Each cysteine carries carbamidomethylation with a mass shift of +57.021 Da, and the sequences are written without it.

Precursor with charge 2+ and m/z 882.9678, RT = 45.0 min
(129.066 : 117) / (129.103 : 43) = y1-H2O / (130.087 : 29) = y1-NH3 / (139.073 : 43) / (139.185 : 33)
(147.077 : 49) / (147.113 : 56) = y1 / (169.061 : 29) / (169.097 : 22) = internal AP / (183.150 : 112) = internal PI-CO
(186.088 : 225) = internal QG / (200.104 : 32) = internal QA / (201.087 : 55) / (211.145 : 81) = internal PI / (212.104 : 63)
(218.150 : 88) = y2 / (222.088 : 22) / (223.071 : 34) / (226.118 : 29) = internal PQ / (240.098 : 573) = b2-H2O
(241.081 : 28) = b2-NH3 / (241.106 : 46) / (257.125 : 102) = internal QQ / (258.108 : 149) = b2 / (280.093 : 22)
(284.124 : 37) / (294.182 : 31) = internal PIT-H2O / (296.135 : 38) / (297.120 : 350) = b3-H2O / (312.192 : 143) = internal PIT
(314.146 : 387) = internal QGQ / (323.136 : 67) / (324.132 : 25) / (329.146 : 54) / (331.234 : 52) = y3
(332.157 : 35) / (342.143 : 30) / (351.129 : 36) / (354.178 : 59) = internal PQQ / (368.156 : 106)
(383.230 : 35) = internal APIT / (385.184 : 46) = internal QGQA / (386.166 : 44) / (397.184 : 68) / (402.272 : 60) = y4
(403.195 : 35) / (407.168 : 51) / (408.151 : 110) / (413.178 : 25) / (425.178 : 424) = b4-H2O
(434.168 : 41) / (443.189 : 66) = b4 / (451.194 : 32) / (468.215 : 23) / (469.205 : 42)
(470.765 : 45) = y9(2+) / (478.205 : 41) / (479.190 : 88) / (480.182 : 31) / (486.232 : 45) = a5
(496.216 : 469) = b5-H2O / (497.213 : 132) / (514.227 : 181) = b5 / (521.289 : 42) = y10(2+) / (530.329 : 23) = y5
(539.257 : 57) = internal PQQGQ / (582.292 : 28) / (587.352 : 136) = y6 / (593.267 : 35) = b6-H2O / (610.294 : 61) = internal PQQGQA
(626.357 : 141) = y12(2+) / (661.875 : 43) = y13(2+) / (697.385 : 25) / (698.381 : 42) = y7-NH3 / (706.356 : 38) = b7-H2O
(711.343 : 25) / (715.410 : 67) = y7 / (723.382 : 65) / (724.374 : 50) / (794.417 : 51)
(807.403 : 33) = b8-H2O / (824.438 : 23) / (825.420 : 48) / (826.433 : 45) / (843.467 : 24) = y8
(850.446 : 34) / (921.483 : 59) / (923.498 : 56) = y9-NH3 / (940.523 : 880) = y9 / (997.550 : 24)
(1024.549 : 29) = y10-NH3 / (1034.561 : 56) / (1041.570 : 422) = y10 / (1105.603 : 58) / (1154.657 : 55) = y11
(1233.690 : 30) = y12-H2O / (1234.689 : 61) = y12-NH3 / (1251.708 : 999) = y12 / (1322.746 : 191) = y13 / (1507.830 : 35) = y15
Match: EQGQAPITPQQGQALAK
Confidence in the match: 99%
Mass error: +2.5 ppm; Intensity explained: 76%; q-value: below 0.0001; Neutral mass: 1763.921 Da

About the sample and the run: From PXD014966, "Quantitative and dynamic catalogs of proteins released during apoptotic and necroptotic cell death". The sample was prepared from Homo sapiens. Cleavage enzyme: trypsin. Tandem mass spectra were obtained by HCD.